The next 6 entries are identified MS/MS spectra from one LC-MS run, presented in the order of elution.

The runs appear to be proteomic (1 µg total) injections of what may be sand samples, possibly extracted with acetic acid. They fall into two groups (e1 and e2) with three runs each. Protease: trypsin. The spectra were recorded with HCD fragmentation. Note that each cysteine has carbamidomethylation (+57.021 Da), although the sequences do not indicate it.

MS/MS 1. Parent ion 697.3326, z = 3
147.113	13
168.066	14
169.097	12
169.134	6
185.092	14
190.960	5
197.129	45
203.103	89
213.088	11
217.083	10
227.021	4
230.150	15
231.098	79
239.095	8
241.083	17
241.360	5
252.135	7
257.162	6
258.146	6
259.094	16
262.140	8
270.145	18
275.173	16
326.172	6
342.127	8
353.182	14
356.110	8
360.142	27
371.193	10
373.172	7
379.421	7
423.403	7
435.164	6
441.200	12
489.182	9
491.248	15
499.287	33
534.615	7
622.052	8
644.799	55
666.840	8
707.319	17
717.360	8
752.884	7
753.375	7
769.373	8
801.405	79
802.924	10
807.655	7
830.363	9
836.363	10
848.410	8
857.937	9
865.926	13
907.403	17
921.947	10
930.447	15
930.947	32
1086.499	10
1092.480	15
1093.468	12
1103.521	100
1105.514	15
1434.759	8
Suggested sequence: TEEEPATTKPVAESESEQK [high, 99%]
Ions assigned: y1+ +K = 147.113, y2+ +Q = 275.173, y4+ +SE = 491.248, y6+ +SE = 707.319, y7+ +E = 836.363, y8+ +A = 907.403, y10+ +PV = 1103.521, y12++ +TK = 666.840, y13++ +T = 717.360, y14++ +A = 752.884, y15++ +P = 801.405, y16++ +E = 865.926, y17++ +E = 930.447, b2+ +TE = 231.098, b3+ +E = 360.142, b4+ +E = 489.182, y2-H2O+ = 257.162, y2-NH3+ = 258.146, y10-NH3+ = 1086.499, y17-NH3++ = 921.947, b2-H2O+ = 213.088, b3-H2O+ = 342.127, a2+ = 203.103, int(PA) = 169.097, int(PV-CO) = 169.134, int(PV) = 197.129, int(ES) = 217.083, int(TK) = 230.150, int(EE-H2O) = 241.083, int(PAT-H2O) = 252.135, int(EE) = 259.094, int(PAT) = 270.145, int(PATT) = 371.193, int(PATTK) = 499.287, y17++ isotope = 930.947

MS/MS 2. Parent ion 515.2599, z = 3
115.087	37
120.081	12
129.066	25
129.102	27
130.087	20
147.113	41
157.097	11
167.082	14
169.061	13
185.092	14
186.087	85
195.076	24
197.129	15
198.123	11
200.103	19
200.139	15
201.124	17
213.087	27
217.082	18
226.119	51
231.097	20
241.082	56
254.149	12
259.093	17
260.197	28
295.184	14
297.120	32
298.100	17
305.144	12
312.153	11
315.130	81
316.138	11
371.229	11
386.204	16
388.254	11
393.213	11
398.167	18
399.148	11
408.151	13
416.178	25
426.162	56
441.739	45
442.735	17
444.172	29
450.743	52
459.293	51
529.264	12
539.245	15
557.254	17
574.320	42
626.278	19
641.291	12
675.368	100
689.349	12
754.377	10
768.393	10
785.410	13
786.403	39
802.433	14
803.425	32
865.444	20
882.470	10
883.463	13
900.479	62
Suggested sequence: EEGQISPQTDAQLK [high, 99%]
Ions assigned: y1+ +K = 147.113, y2+ +L = 260.197, y3+ +Q = 388.254, y4+ +A = 459.293, y5+ +D = 574.320, y6+ +T = 675.368, y7+ +Q = 803.425, y8+ +P = 900.479, y8++ = 450.743, b2+ +EE = 259.093, b4+ +GQ = 444.172, b5+ +I = 557.254, y1-H2O+ = 129.102, y1-NH3+ = 130.087, y3-NH3+ = 371.229, y7-H2O+ = 785.410, y7-NH3+ = 786.403, y7-H2O++ = 393.213, y8-H2O+ = 882.470, y8-H2O++ = 441.739, b2-H2O+ = 241.082, b3-H2O+ = 298.100, b4-H2O+ = 426.162, b5-H2O+ = 539.245, b6-H2O+ = 626.278, a2+ = 231.097, a4+ = 416.178, a5+ = 529.264, int(SP-CO) = 157.097, int(SP-H2O) = 167.082, int(SP) = 185.092, int(GQ) = 186.087, int(PQ-CO) = 198.123, int(AQ) = 200.103, int(IS) = 201.124, int(TD) = 217.082, int(PQ) = 226.119, int(EGQ-H2O) = 297.120, int(EGQ) = 315.130, int(GQIS) = 386.204, int(PQTDAQ) = 641.291

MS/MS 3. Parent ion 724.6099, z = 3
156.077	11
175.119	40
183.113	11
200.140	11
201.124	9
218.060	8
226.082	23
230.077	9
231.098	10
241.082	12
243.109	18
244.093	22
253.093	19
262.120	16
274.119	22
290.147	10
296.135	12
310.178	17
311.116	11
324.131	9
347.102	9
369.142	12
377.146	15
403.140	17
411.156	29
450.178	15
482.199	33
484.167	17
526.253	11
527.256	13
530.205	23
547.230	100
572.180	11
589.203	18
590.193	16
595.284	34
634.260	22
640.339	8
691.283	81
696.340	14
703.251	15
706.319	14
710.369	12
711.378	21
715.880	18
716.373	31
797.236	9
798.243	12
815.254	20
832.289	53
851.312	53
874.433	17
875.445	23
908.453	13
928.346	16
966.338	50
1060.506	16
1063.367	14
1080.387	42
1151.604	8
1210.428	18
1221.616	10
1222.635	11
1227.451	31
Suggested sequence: NQCGENEIFNDCGSPCDR [high, 99%]
Ions assigned: y1+ +R = 175.119, y2+ +D = 290.147, y3+ +C = 450.178, y4+ +P = 547.230, y4++ = 274.119, y5+ +S = 634.260, y6+ +G = 691.283, y7+ +C = 851.312, y8+ +D = 966.338, y9+ +N = 1080.387, y10+ +F = 1227.451, b2+ +NQ = 243.109, b3+ +C = 403.140, b5+ +GE = 589.203, b6+ +N = 703.251, b7+ +E = 832.289, y4-NH3+ = 530.205, y9-NH3+ = 1063.367, y10-NH3+ = 1210.428, b2-NH3+ = 226.082, b5-NH3+ = 572.180, b7-NH3+ = 815.254, b8-NH3+ = 928.346, int(CG) = 218.060, int(ND) = 230.077, int(EN) = 244.093, int(FN) = 262.120, int(CGE) = 347.102, int(FND) = 377.146

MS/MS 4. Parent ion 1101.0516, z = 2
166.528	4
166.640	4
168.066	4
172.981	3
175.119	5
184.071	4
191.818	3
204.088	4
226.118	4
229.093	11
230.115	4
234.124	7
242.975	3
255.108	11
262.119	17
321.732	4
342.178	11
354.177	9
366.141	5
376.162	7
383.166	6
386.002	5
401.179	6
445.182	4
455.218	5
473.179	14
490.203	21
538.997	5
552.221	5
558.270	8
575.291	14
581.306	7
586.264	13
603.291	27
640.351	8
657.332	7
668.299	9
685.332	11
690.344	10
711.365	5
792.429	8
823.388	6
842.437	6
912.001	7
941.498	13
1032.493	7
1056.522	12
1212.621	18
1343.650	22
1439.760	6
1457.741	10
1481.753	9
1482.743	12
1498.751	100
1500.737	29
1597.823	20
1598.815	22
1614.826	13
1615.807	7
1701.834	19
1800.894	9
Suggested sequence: NGTQVSGTIMGVDVAMNTHLR [high, 99%]
Ions assigned: y1+ +R = 175.119, y5+ = 640.351, y7+ +AM = 842.437, y8+ +V = 941.498, y9+ +D = 1056.522, y11+ +GV = 1212.621, y12+ +M = 1343.650, y15+ +GTI = 1614.826, y16+ +S = 1701.834, y17+ +V = 1800.894, b4+ = 401.179, b3-H2O+ = 255.108, b4-H2O+ = 383.166

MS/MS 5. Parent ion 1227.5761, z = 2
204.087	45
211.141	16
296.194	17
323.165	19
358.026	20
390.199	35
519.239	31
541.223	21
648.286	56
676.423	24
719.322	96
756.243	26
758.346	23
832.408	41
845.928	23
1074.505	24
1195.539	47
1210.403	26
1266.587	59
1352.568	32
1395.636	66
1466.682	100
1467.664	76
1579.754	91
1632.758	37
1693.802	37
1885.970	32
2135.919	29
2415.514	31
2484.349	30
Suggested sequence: ANWDSTSLLAEASEFIAEENEK [fairly high, 90%]
Ions assigned: y3+ +NEK = 390.199, y4+ +E = 519.239, y5+ +E = 648.286, y6+ +A = 719.322, y7+ +I = 832.408, y11+ = 1266.587, y12+ +E = 1395.636, y13+ +A = 1466.682, y14+ +L = 1579.754

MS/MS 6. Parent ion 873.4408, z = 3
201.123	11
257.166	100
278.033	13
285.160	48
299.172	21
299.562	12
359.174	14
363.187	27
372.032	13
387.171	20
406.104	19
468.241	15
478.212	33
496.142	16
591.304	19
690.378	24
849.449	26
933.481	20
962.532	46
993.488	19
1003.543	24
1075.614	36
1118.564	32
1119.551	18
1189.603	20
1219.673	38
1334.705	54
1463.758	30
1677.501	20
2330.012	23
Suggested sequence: ALNALCAQLMTELADALEVLDTDK [fairly high, 90%]
Ions assigned: y3+ +TDK = 363.187, y4+ +D = 478.212, y5+ +L = 591.304, y6+ +V = 690.378, y9+ +ALE = 1003.543, y10+ +D = 1118.564, y11+ +A = 1189.603, b3+ +ALN = 299.172